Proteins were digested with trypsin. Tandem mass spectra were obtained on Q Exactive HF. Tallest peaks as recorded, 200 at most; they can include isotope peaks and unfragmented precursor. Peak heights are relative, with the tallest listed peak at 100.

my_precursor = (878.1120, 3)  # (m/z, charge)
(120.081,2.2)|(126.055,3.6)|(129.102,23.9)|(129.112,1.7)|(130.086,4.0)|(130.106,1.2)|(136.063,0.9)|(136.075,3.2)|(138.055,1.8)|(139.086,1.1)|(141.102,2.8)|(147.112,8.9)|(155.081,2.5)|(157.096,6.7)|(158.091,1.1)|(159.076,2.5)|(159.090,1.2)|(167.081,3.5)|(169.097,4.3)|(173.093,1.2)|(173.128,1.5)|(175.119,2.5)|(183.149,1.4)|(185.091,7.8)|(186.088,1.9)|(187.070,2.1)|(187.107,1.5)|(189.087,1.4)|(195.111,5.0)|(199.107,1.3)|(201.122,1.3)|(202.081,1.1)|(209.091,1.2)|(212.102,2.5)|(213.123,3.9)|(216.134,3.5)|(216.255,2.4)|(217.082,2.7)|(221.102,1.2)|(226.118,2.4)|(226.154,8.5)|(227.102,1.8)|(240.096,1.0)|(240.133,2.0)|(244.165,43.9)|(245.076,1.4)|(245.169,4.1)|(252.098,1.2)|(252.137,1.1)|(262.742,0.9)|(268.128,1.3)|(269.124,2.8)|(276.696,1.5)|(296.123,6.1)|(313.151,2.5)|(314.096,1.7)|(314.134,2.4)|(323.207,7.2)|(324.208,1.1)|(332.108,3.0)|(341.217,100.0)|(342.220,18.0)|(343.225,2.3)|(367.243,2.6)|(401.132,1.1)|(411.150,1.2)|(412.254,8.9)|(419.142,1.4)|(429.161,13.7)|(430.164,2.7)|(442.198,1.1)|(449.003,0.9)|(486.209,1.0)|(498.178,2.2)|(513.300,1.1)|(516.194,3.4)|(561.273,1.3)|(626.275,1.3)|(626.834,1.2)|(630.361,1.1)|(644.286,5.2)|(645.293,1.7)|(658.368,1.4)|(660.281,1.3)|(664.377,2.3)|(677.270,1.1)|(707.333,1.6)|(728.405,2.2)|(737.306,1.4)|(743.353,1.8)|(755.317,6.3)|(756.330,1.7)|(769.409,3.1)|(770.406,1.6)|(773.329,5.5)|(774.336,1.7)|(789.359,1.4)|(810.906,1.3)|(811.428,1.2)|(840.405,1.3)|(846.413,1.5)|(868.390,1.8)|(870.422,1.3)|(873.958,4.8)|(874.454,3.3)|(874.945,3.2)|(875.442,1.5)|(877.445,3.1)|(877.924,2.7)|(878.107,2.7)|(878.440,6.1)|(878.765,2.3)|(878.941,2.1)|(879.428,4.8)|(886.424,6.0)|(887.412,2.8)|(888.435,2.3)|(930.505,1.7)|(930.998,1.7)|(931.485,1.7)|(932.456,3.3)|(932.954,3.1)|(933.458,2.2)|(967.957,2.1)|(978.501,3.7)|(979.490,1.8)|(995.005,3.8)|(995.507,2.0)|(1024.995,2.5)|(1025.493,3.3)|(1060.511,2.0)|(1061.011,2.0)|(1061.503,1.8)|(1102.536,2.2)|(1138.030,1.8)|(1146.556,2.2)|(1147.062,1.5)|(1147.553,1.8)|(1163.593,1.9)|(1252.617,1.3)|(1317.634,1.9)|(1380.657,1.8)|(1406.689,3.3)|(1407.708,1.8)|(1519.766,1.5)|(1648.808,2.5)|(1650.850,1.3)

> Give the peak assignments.
129.102 → y1-18
129.112 → immonium R
130.086 → y1-17
130.106 → y1-18 M+1
141.102 → internal PA-28
147.112 → y1
155.081 → internal AT-18
157.096 → a2
158.091 → internal AN-28
159.076 → internal DA-28
167.081 → b2-18
169.097 → internal PA
173.093 → internal AT
185.091 → b2
186.088 → internal AN
187.070 → internal DA
189.087 → internal SE-28
195.111 → internal PP
216.134 → internal SK
217.082 → internal SE
226.154 → y2-18
244.165 → y2
245.076 → internal ED
245.169 → y2 M+1
296.123 → b3-18
314.096 → internal SED-18
314.134 → b3
323.207 → y3-18
324.208 → y3-18 M+1
332.108 → internal SED
341.217 → y3
342.220 → y3 M+1
343.225 → y3 M+2
367.243 → internal PLR
411.150 → b4-18
412.254 → y4
419.142 → internal SEDS
429.161 → b4
430.164 → b4 M+1
498.178 → b5-18
513.300 → y5
516.194 → b5
626.275 → b6-18
626.834 → b11^2
644.286 → b6
645.293 → b6 M+1
664.377 → internal PLRPAE
755.317 → b7-18
773.329 → b7
774.336 → b7 M+1
810.906 → b15^2
873.958 → y17^2
874.454 → y17^2 M+1
874.945 → b16^2
875.442 → b16^2 M+1
878.107 → prec^3
878.440 → prec^3 M+1
930.505 → y18^2
932.456 → b17^2
932.954 → b17^2 M+1
933.458 → b17^2 M+2
1024.995 → b19^2
1025.493 → b19^2 M+1
1060.511 → b20^2
1061.011 → b20^2 M+1
1061.503 → b20^2 M+2
1146.556 → b22^2
1147.062 → b22^2 M+1

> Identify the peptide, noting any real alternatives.
PSEDSKELPLRPAEAQDANATAPPK
Est. probability: 99%

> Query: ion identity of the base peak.
m/z 341.217 = y3; the last 3 residues (PPK), charge 1+.

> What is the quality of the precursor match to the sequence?
With a calculated m/z of 878.1120, the error comes to +0.1 ppm.

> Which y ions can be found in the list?
y1, y2, y3, y4, y5, y17 and y18.